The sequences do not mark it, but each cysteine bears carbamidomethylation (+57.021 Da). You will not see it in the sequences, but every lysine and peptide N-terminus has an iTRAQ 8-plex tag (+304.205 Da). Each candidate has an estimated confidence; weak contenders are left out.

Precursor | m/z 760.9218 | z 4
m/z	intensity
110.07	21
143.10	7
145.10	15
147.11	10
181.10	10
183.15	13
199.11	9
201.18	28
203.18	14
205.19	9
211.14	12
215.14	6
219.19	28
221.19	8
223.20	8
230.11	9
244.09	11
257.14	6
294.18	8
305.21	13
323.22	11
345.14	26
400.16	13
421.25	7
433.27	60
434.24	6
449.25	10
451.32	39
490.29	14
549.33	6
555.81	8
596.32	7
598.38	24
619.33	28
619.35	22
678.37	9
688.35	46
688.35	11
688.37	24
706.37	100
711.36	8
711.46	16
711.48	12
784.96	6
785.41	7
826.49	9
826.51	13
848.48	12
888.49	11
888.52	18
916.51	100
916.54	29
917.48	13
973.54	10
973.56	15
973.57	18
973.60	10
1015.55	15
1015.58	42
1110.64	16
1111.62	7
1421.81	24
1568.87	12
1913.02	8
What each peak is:
451.32 y1+
598.38 y2+
711.46 y3+
826.49 y4+
973.57 y5+
1110.64 y6+
555.81 y6++
1421.81 y9+
1568.87 y10+
784.96 y10++
1913.02 y13+
433.27 b1+
490.29 b2+
619.33 b3+
706.37 b4+
916.51 b6+
1015.58 b7+
688.35 b4-H2O+
785.41 b5-H2O+
1111.62 b8-NH3+
678.37 a4+
181.10 int. PT-H2O
183.15 int. PL-CO
199.11 int. PT
211.14 int. PL
215.14 int. LT
230.11 int. TQ
244.09 int. QD
345.14 int. TQD
400.16 int. HFD
449.25 int. PTLH
596.32 int. PTLHF
110.07 imm H
Call: QGESPLVLTQDFPTLHFDIFK
P(correct): 99%
Could also be: none
Formula: C128[13C]14H218N32[15N]2O39; Share of listed intensity explained: 62%; Bond coverage: 15 of 20; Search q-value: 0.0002; Protein's organism: Arachis hypogaea

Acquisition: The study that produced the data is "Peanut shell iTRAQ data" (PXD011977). In terms of species, the sample is from Arachis hypogaea. The sample: run type: fraction series; material: shell; extract: high-pH reversed-phase peptide fraction; itraq channels: mixed treatment conditions. enzyme=trypsin. Instrument used: TripleTOF 5600.